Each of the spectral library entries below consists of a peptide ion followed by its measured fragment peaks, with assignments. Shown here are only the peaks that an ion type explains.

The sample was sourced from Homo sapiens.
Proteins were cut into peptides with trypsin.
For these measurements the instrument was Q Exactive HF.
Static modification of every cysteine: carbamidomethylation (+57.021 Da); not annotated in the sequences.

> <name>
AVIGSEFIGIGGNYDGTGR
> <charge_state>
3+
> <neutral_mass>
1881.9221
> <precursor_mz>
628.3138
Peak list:
1. [143.1183]=100 <a2>
2. [158.0926]=14 <y1-NH3>
3. [171.1139]=52 <b2>
4. [175.1184]=72 <y1>
5. [228.1324]=21 <int. GIG>
6. [390.2060]=62 <y4>
7. [505.2391]=28 <y5>
8. [668.2937]=17 <y6>
9. [704.3473]=30 <b7>
10. [782.3508]=17 <y7>
11. [839.3566]=18 <y8>
12. [879.3616]=14 <y9-NH3>
13. [896.3716]=47 <y9>
14. [1066.4762]=31 <y11>
Match confidence: 99%

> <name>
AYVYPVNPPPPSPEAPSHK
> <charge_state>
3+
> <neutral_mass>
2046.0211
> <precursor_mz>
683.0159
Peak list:
1. [147.1125]=11 <y1>
2. [207.1123]=79 <a2>
3. [235.1086]=100 <b2>
4. [311.1736]=48 <int. PVN>
5. [334.1743]=30 <b3>
6. [468.2616]=20 <y4>
7. [523.7621]=23 <y10(2+)>
8. [539.2938]=16 <y5>
9. [572.2979]=21 <y11(2+)>
10. [620.8234]=32 <y12(2+)>
11. [765.3925]=23 <y7>
12. [949.4905]=25 <y9>
13. [1046.5378]=40 <y10>
14. [1143.5778]=32 <y11>
15. [1240.6245]=35 <y12>
Match confidence: 99%

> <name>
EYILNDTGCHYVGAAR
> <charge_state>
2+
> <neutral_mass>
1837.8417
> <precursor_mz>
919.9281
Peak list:
1. [175.1179]=23 <y1>
2. [228.1364]=8 <int. LN>
3. [265.1171]=56 <a2>
4. [275.1019]=12 <b2-H2O>
5. [293.1113]=100 <b2>
6. [374.2109]=36 <y4>
7. [388.1881]=8 <b3-H2O>
8. [406.1948]=22 <b3>
9. [473.2830]=32 <y5>
10. [501.2653]=10 <b4-H2O>
11. [546.2565]=12 <y10(2+)>
12. [636.3505]=26 <y6>
13. [660.7927]=15 <y12(2+)>
14. [717.3464]=11 <y13(2+)>
15. [990.4645]=35 <y9>
16. [1091.5088]=40 <y10>
17. [1206.5419]=26 <y11>
18. [1320.5574]=60 <y12>
19. [1433.6475]=27 <y13>
Match confidence: 99%

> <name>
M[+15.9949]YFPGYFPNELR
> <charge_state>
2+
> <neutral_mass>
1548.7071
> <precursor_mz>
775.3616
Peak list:
1. [155.0808]=6 <int. PG>
2. [175.1175]=10 <y1>
3. [212.1022]=17 <int. PN>
4. [247.1062]=16 <b2-CH4SO>
5. [283.1135]=24 <a2>
6. [288.2016]=11 <y2>
7. [311.1081]=33 <b2>
8. [318.1460]=7 <int. PGY>
9. [394.1735]=28 <b3-CH4SO>
10. [417.2396]=4 <y3>
11. [458.1699]=30 <b3>
12. [546.7763]=4 <y9(2+)>
13. [611.3032]=7 <y5-NH3>
14. [628.3450]=19 <y5>
15. [938.4688]=6 <y7>
16. [995.4976]=14 <y8>
17. [1075.5038]=8 <y9-NH3>
18. [1092.5532]=100 <y9>
19. [1239.6375]=11 <y10>
Match confidence: 99%

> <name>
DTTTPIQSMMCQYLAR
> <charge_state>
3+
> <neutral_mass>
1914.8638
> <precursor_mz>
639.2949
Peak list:
1. [158.0925]=17 <y1-NH3>
2. [175.1181]=77 <y1>
3. [183.1494]=67 <int. PI-CO>
4. [189.0866]=57 <a2>
5. [198.0864]=13 <int. QS-H2O>
6. [199.0716]=34 <b2-H2O>
7. [211.1438]=29 <int. PI>
8. [216.0965]=10 <int. QS>
9. [217.0818]=28 <b2>
10. [219.0798]=12 <int. SM>
11. [242.1500]=13 <int. IQ>
12. [246.1555]=38 <y2>
13. [289.0966]=11 <int. CQ>
14. [300.1176]=34 <b3-H2O>
15. [339.2009]=50 <int. PIQ>
16. [359.2367]=32 <y3>
17. [401.1618]=37 <b4-H2O>
18. [405.2117]=10 <int. QYL>
19. [420.1364]=11 <int. MCQ>
20. [522.2976]=68 <y4>
21. [633.3447]=16 <y5-NH3>
22. [635.2823]=13 <y10-H2O(2+)>
23. [650.3577]=47 <y5>
24. [810.4005]=100 <y6>
25. [941.4429]=90 <y7>
26. [1159.5155]=53 <y9>
27. [1287.5493]=29 <y10>
Match confidence: 99%